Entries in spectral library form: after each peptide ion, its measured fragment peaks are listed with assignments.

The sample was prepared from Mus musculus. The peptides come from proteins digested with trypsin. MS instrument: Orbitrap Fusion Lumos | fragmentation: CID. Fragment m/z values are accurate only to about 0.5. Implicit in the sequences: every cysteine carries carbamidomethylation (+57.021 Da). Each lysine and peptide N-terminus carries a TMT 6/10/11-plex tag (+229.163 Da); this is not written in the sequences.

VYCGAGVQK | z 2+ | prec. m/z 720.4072
1286.82: 6 | 1285.69: 42 | 1284.69: 40 | 1283.67: 21
1282.66: 56 | 1281.66: 43 | 1269.55: 22 | 1268.59: 16
1267.59: 17 | 1266.55: 30 | 1265.59: 23 | 1211.59: 5
1210.62: 23 | 1112.55: 18 y8+i | 1111.60: 100 y8 | 1082.57: 14
1065.54: 8 b8+i | 1064.55: 23 b8 | 949.50: 6 y7+i | 948.53: 46 y7
947.46: 4 | 937.59: 5 b7+i | 936.51: 31 b7 | 931.47: 4 y7-NH3
908.55: 8 a7 | 838.61: 4 | 837.39: 18 b6 | 789.54: 7 y6+i
788.50: 39 y6 | 780.42: 22 b5 | 752.41: 7 a5 | 731.46: 10 y5
711.69: 39 prec-H2O(2+) | 709.40: 12 b4 | 703.46: 5 | 702.47: 13
698.47: 8 | 697.49: 8 | 688.40: 11 | 682.74: 7
675.10: 9 | 666.98: 18 | 666.20: 5 | 661.36: 4 y4+i
660.43: 31 y4 | 656.40: 3 | 652.35: 22 b3 | 641.60: 5
624.35: 10 a3 | 605.40: 5 | 603.44: 9 y3 | 561.31: 6
504.33: 32 y2 | 493.25: 4 b2+i | 492.31: 26 b2 | 490.37: 8
487.28: 7 y2-NH3 | 486.28: 4 y2-H2O | 464.32: 5 a2 | 376.24: 24 y1
329.27: 37 b1 | 328.56: 4 | 301.21: 21 a1 | 230.14: 34
Probability: 0.99

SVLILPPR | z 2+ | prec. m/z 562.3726
969.63: 19 | 968.62: 21 | 967.65: 16 | 966.62: 38
965.58: 22 | 894.55: 13 | 807.53: 23 y7 | 766.14: 12
765.33: 32 | 764.28: 46 | 756.52: 22 b5+i | 755.52: 100 b5
708.49: 34 y6 | 691.56: 12 | 664.14: 28 | 652.21: 13
643.47: 13 b4+i | 642.44: 62 b4 | 597.63: 19 | 595.46: 25 y5
571.36: 13 | 553.49: 92 prec-H2O(2+) | 551.55: 13 | 550.62: 51
548.32: 12 | 547.47: 27 | 546.56: 29 | 545.27: 38
544.35: 77 | 542.47: 13 | 541.66: 11 | 540.87: 20
540.12: 16 | 539.36: 11 | 537.81: 11 | 534.30: 26
532.28: 16 | 531.16: 16 | 530.24: 15 b3+i | 529.36: 39 b3
527.21: 21 | 520.93: 14 | 520.11: 12 | 518.24: 13
516.07: 12 | 512.59: 20 | 505.49: 15 | 498.28: 13
489.54: 11 | 482.34: 20 y4 | 476.94: 11 | 473.36: 18
448.38: 11 | 447.12: 17 | 445.72: 14 | 434.33: 11
433.28: 19 | 416.31: 28 b2 | 388.23: 12 a2 | 376.29: 49
369.21: 28 y3 | 352.17: 35 y3-NH3 | 317.26: 19 b1 | 230.19: 28
Probability: 0.98

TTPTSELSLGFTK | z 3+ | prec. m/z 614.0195
1046.48: 5 b8 | 1029.49: 5 b8-H2O+i | 1028.57: 14 b8-H2O | 975.58: 12
974.52: 32 | 973.51: 11 | 959.51: 8 b7 | 846.43: 7 b6
744.39: 5 | 743.46: 5 | 735.41: 5 | 734.19: 4
733.07: 88 b12(2+) | 723.66: 5 | 719.09: 6 | 686.38: 5
682.48: 63 b11(2+) | 681.37: 44 y4 | 664.32: 5 | 663.35: 16 y4-H2O
625.39: 11 y3+i | 624.33: 30 y3 | 606.24: 12 | 605.15: 15
602.10: 42 | 601.00: 7 | 599.84: 24 b10-H2O(2+) | 597.20: 4
596.38: 13 | 595.73: 5 | 592.33: 7 | 591.27: 6
590.09: 11 | 589.22: 5 | 587.17: 9 | 586.29: 7
580.51: 18 b9(2+) | 578.43: 25 | 571.40: 100 b9-H2O(2+) | 570.62: 9
569.40: 51 | 568.61: 7 | 563.68: 8 | 562.42: 7 y8(2+)
560.32: 5 | 557.47: 5 | 555.36: 6 | 543.38: 9
534.93: 6 | 533.91: 5 | 528.76: 7 | 523.94: 32 b8(2+)
514.87: 40 b8-H2O(2+) | 506.17: 8 | 488.30: 4 | 487.56: 16
480.30: 16 b7(2+) | 479.33: 6 | 478.58: 30 | 477.33: 45 y2
432.16: 8 b2 | 377.32: 10 y1+i | 376.25: 53 y1 | 253.05: 7
Probability: 0.99